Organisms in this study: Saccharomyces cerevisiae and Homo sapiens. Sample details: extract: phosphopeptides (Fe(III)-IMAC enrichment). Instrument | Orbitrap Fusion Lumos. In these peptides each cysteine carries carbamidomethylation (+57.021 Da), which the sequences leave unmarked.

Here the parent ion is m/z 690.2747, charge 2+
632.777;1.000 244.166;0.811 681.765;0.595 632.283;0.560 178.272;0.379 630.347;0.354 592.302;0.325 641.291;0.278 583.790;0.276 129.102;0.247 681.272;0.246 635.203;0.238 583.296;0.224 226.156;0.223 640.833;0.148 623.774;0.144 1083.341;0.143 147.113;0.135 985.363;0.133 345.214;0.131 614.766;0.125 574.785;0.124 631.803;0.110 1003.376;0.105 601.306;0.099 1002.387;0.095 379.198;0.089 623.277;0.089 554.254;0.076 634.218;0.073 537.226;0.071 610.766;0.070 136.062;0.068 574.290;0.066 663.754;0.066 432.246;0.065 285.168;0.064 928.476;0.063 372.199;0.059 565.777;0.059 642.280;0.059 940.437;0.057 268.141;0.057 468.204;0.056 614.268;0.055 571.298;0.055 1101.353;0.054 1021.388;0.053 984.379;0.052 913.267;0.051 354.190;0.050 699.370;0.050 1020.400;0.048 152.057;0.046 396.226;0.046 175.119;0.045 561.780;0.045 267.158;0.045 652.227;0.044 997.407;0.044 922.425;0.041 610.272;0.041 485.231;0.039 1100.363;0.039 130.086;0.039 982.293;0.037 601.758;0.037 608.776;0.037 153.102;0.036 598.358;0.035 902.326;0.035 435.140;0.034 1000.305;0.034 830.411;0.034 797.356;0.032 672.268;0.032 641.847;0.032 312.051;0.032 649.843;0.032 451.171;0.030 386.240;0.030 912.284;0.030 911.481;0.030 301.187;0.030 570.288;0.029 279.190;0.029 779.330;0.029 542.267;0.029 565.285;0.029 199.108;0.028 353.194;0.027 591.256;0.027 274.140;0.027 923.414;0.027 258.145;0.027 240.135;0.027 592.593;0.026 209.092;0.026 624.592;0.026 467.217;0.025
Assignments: [(147.113, "y1"), (244.166, "y2"), (345.214, "y3"), (432.246, "y4"), (630.347, "y6"), (285.168, "b2"), (129.102, "y1-H2O"), (130.086, "y1-NH3"), (226.156, "y2-H2O"), (258.145, "y5-H2O^2"), (699.370, "y7-H3PO4"), (779.330, "y7-H2O"), (830.411, "y8-H3PO4"), (997.407, "y9-H3PO4"), (268.141, "b2-NH3"), (354.190, "b3-H3PO4"), (435.140, "b3-NH3"), (485.231, "b4-H3PO4"), (652.227, "b5-H3PO4"), (641.291, "precursor-H3PO4^2"), (681.272, "precursor-H2O^2"), (681.765, "precursor-NH3^2")]
Assignment: QRS(+79.97)MS(+79.97)PTSTPK
Probability correct: 0.98
Mods: phosphorylation on S3 and phosphorylation on S5
Calculated monoisotopic mass: 1378.5353 Da
Mass error: -0.4 ppm
Bonds covered: 6 of 10
Order taken from the database: Q1-R2, S3-S5, P6-T7